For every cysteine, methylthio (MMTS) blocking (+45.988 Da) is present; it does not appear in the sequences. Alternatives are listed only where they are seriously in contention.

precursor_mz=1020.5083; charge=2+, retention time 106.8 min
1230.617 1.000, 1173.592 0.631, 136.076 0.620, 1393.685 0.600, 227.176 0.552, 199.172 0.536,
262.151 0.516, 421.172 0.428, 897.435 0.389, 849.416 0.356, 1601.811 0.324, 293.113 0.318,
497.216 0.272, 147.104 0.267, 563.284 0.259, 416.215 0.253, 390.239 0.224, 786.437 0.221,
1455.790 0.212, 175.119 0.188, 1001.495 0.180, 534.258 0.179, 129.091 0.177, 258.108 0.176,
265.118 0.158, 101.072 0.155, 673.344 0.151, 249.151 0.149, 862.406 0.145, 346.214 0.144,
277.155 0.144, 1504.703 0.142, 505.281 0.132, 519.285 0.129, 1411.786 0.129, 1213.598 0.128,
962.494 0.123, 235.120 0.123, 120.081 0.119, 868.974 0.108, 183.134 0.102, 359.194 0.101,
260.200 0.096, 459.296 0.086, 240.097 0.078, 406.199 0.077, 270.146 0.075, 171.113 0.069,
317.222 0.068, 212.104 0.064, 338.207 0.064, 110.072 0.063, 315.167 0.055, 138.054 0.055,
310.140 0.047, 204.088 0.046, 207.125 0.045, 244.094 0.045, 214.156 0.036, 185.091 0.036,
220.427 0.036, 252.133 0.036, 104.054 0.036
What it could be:
1) ILYEQYGPNLTQDNMIK 99%
Modifications: none
Calculated monoisotopic mass: 2039.0034 Da
Error: -0.7 ppm
Share of listed intensity explained: 45%
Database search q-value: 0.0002
Residues the ladder does not order: P8-N9, T11-D13, N14-M15, I16-K17
What each peak is: 1230.62 y11, 1173.59 y10, 136.08 immonium Y, 1393.69 y12, 227.18 b2, 421.17 int YEQ, 849.42 y7, 390.24 b3, 534.26 int LYEQ, 101.07 immonium Q, 1504.70 y13-NH3, 505.28 y4, 519.29 b4, 1213.60 y11-NH3, 962.49 y8, 260.20 y2, 406.20 int LYE, 104.05 immonium M

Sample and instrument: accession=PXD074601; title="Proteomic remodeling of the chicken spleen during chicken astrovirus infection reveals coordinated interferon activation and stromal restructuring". Organism of origin: Gallus gallus. Spleen homogenized in SDS buffer, FASP digestion with trypsin/LysC after TCEP reduction and MMTS alkylation; nanoAcquity UPLC RP-18 160 min gradient, Q Exactive, data-dependent top-12 MS/MS, label-free quantification. Experimental condition: strain: specific-pathogen-free White Leghorn; material: spleen; time: 4 days post-infection. The peptides come from proteins digested with trypsin. The data come from Q Exactive.